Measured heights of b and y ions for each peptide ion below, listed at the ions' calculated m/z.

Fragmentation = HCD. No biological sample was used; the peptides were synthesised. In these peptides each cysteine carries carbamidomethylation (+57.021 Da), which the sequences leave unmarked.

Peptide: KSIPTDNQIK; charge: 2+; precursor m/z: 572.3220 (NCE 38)
	(147.11) 103 <y1>
	(216.13) 129 <b2>
	(260.20) 53 <y2>
	(264.16) 14 <b5++>
	(329.22) 153 <b3>
	(378.70) 8 <b7++>
	(388.26) 42 <y3>
	(408.22) 112 <y7++>
	(502.30) 160 <y4>
	(527.32) 9 <b5>
	(617.33) 101 <y5>
	(718.37) 144 <y6>
	(756.39) 38 <b7>
	(815.43) 1000 <y7>
	(884.45) 44 <b8>
	(928.51) 91 <y8>
	(997.53) 13 <b9>
	(1015.54) 111 <y9>

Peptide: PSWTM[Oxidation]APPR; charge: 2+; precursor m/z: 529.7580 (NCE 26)
	(175.12) 216 <y1>
	(185.09) 578 <b2>
	(272.17) 107 <y2>
	(344.68) 87 <y6++>
	(369.22) 791 <y3>
	(371.17) 193 <b3>
	(437.72) 354 <y7++>
	(440.26) 551 <y4>
	(472.22) 243 <b4>
	(481.23) 98 <y8++>
	(587.30) 579 <y5>
	(619.25) 96 <b5>
	(688.34) 1000 <y6>
	(690.29) 293 <b6>
	(787.34) 24 <b7>
	(874.42) 954 <y7>
	(884.40) 21 <b8>
	(961.46) 929 <y8>

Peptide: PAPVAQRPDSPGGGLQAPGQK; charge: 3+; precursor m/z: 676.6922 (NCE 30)
	(147.11) 74 <y1>
	(169.10) 432 <b2>
	(266.15) 41 <b3>
	(275.17) 28 <y2>
	(314.67) 17 <y6++>
	(332.19) 32 <y3>
	(365.22) 25 <b4>
	(429.25) 438 <y4>
	(466.75) 24 <b9++>
	(500.28) 144 <y5>
	(505.27) 162 <y11++>
	(548.79) 16 <y12++>
	(644.33) 91 <b14++>
	(654.83) 19 <y14++>
	(732.88) 57 <y15++>
	(796.91) 111 <y16++>
	(832.43) 783 <y17++>
	(855.47) 46 <y9>
	(881.96) 317 <y18++>
	(912.49) 53 <y10>
	(930.49) 1000 <y19++>
	(966.01) 120 <y20++>
	(1009.54) 55 <y11>
	(1096.57) 101 <y12>
	(1308.65) 23 <y14>

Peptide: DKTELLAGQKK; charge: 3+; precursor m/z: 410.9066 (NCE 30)
	(147.11) 83 <y1>
	(173.09) 22 <b3++>
	(230.65) 53 <y4++>
	(237.61) 19 <b4++>
	(244.13) 73 <b2>
	(266.17) 219 <y5++>
	(275.21) 152 <y2>
	(322.71) 84 <y6++>
	(345.18) 26 <b3>
	(379.25) 35 <y7++>
	(443.77) 16 <y8++>
	(460.29) 456 <y4>
	(474.22) 274 <b4>
	(494.30) 192 <y9++>
	(531.32) 1000 <y5>
	(558.34) 21 <y10++>
	(587.30) 489 <b5>
	(644.41) 202 <y6>
	(700.39) 117 <b6>
	(757.49) 73 <y7>

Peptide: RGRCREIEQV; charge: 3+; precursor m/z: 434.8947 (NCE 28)
	(118.09) 427 <y1>
	(185.62) 97 <b3++>
	(246.14) 161 <y2>
	(343.68) 360 <b5++>
	(408.21) 226 <b6++>
	(529.27) 1000 <b8++>
	(573.79) 180 <y9++>
	(593.30) 563 <b9++>

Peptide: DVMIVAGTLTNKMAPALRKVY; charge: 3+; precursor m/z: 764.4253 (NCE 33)
	(182.08) 61 <y1>
	(215.10) 871 <b2>
	(281.15) 7 <y2>
	(346.14) 1000 <b3>
	(409.24) 29 <y3>
	(423.76) 91 <y7++>
	(459.23) 330 <b4>
	(558.30) 86 <b5>
	(565.35) 41 <y4>
	(588.85) 18 <y10++>
	(622.34) 9 <b12++>
	(629.33) 19 <b6>
	(645.87) 24 <y11++>
	(678.43) 23 <y5>
	(696.40) 82 <y12++>
	(749.47) 22 <y6>
	(752.94) 53 <y13++>
	(787.40) 12 <b8>
	(803.46) 43 <y14++>
	(831.97) 362 <y15++>
	(846.52) 420 <y7>
	(867.49) 579 <y16++>
	(917.02) 695 <y17++>
	(973.57) 233 <y18++>
	(1039.09) 144 <y19++>
	(1048.60) 176 <y9>
	(1176.69) 41 <y10>
	(1290.74) 49 <y11>
	(1391.78) 19 <y12>

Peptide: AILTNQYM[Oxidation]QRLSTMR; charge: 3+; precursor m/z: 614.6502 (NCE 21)
	(185.13) 227 <b2>
	(298.21) 60 <b3>
	(399.26) 36 <b4>
	(513.30) 9 <b5>
	(519.76) 34 <y8++>
	(601.29) 81 <y9++>
	(665.32) 61 <y10++>
	(722.35) 190 <y11++>
	(772.87) 546 <y12++>
	(829.41) 1000 <y13++>

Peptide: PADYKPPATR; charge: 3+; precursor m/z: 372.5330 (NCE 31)
	(169.10) 162 <b2>
	(175.12) 137 <y1>
	(222.63) 93 <y4++>
	(271.16) 411 <y5++>
	(284.12) 490 <b3>
	(288.14) 26 <b5++>
	(335.21) 57 <y6++>
	(336.67) 110 <b6++>
	(347.20) 111 <y3>
	(416.74) 31 <y7++>
	(444.26) 930 <y4>
	(447.19) 69 <b4>
	(474.25) 29 <y8++>
	(509.77) 111 <y9++>
	(541.31) 1000 <y5>
	(575.28) 99 <b5>
	(669.40) 51 <y6>